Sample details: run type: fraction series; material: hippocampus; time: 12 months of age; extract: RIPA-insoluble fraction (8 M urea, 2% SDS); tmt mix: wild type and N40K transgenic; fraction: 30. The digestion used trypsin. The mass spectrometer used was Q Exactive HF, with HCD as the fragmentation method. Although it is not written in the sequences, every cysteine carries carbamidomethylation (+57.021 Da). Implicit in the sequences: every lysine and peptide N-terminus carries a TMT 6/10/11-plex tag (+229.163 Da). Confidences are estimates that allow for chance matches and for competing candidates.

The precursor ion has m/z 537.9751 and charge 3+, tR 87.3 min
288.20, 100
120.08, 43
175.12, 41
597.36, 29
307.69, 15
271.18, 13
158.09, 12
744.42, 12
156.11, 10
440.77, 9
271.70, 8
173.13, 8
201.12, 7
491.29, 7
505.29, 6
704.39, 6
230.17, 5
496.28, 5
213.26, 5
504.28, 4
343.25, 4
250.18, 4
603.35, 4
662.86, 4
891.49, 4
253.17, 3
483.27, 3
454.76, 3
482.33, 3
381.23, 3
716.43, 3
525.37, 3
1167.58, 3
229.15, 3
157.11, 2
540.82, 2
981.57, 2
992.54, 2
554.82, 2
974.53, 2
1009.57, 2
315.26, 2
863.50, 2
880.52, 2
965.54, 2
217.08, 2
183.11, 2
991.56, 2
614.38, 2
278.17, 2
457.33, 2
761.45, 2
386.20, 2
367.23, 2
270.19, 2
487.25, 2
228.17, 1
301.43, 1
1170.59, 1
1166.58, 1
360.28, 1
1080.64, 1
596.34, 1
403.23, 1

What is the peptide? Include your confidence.
LRDFFTVTDLR, probability 99%

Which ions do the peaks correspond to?
120.08 (immonium F); 157.11 (y(1)-H2O); 158.09 (y(1)-NH3); 173.13 (internal TV-CO); 175.12 (y(1)); 183.11 (internal TV-H2O); 201.12 (internal TV); 217.08 (internal TD); 230.17 (tag ion); 250.18 (b(2)++); 270.19 (y(2)-H2O); 271.18 (y(2)-NH3); 288.20 (y(2)); 307.69 (b(3)++); 315.26 (a(1)); 343.25 (b(1)); 381.23 (b(4)++); 386.20 (y(3)-NH3); 403.23 (y(3)); 454.76 (b(5)++); 482.33 (b(2)-NH3); 487.25 (y(4)-NH3); 496.28 (b(6)-H2O++); 504.28 (y(4)); 505.29 (b(6)++); 554.82 (b(7)++); 596.34 (b(8)-H2O++); 597.36 (b(3)-NH3); 603.35 (y(5)); 614.38 (b(3)); 662.86 (b(9)++); 704.39 (y(6)); 744.42 (b(4)-NH3); 761.45 (b(4)); 891.49 (b(5)-NH3); 981.57 (a(6)); 991.56 (b(6)-H2O); 992.54 (b(6)-NH3); 1009.57 (b(6))

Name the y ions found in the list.
y1, y2, y3, y4, y5 and y6.

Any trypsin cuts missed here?
The peptide has 1, after R2.

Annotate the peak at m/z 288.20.
At m/z 288.20: y(2), corresponding to the last 2 residues (LR), charge 1+.

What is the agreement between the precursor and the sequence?
By calculation the m/z is 537.9734, which means an error of +3.2 ppm.